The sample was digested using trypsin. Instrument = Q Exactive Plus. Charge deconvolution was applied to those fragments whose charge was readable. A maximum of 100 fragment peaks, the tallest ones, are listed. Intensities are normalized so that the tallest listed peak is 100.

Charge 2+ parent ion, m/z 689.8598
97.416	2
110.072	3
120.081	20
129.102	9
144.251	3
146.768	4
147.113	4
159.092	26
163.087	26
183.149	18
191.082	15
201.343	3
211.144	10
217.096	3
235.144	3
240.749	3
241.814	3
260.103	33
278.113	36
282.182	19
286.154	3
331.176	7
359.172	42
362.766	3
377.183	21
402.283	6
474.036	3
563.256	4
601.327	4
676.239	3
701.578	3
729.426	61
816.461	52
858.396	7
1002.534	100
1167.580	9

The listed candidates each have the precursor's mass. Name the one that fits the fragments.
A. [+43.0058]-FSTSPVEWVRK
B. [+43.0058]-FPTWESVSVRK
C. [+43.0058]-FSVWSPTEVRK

Answer: C
Matched fragment ions of the b and y series: 6 for A, 3 for B and 9 for C.

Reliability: 85%
Explained peaks:
immonium F: 120.081
y1-H2O: 129.102
y1: 147.113
immonium W: 159.092
a1: 163.087
b1: 191.082
b2-H2O: 260.103
b2: 278.113
internal-VW: 286.154
b3-H2O: 359.172
b3: 377.183
y3: 402.283
b4: 563.256
y6: 729.426
y7: 816.461
y8: 1002.534